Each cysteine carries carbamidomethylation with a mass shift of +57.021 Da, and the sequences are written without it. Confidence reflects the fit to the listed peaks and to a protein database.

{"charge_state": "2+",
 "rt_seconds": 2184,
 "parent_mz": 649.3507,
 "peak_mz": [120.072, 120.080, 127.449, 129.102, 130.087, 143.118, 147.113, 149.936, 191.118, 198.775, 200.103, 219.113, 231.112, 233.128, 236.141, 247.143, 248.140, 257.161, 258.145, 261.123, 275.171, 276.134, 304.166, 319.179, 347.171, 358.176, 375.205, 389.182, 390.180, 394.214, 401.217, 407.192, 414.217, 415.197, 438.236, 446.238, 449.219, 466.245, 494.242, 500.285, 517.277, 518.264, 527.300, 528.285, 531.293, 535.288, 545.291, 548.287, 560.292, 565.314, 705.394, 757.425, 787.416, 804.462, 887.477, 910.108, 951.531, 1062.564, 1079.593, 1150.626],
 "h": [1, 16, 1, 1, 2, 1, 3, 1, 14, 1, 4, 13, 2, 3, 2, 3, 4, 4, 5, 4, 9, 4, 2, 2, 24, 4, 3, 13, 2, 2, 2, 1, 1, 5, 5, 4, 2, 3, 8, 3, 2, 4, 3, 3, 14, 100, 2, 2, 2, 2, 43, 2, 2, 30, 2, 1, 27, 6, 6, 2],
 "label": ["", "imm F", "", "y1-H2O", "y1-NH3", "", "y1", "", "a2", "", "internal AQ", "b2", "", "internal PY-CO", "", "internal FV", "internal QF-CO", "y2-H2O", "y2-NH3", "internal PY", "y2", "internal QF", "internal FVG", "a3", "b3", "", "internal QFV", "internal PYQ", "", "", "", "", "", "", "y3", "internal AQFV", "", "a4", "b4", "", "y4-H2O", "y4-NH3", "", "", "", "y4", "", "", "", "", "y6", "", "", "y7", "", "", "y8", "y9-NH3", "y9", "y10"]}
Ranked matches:
- FAQFVGIPYQK [very strong, 99%]
Bonds covered: 9 of 10; Species: Ferrimicrobium acidiphilum; Measured neutral mass: 1296.687 Da

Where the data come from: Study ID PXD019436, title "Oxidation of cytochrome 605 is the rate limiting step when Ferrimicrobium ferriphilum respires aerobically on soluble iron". organism=Ferrimicrobium acidiphilum DSM 19497. The sample: strain: DSM 19497; material: cells. For digestion, trypsin was used. MS instrument: Orbitrap Fusion | fragmentation: HCD.